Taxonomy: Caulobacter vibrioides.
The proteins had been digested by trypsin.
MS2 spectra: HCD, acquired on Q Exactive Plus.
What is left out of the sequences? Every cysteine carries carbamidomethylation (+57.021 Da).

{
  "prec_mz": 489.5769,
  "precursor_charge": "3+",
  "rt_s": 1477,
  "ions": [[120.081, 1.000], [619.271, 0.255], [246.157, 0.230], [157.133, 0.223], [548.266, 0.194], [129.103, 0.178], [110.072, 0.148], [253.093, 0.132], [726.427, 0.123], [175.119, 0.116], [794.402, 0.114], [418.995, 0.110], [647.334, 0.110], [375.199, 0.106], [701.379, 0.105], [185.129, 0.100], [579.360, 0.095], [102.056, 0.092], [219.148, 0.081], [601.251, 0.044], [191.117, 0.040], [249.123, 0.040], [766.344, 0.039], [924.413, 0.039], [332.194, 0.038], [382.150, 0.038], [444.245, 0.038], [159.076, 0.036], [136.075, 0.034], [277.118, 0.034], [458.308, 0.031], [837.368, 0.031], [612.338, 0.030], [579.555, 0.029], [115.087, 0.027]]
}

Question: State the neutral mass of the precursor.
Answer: 1465.709 Da; that is (m/z − 1.00728) times 3.

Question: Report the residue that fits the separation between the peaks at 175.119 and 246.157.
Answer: Gap: 71.038 | Match: alanine (A) | Residue mass: 71.037

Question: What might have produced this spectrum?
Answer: KVDTVSAFEDEAR, very strong

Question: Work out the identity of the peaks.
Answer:
  102.056 Imm-E
  120.081 Imm-F
  159.076 internal-SA
  175.119 y1
  246.157 y2
  249.123 internal-FE-CO
  277.118 internal-FE
  375.199 y3
  444.245 b4
  601.251 y5-H2O
  612.338 b6-H2O
  619.271 y5
  701.379 b7
  766.344 y6
  837.368 y7
  924.413 y8

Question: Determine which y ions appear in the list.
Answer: y1, y2, y3, y5, y6, y7 and y8.

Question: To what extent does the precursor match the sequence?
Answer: Referenced to the computed m/z of 489.5756, the error is +2.7 ppm.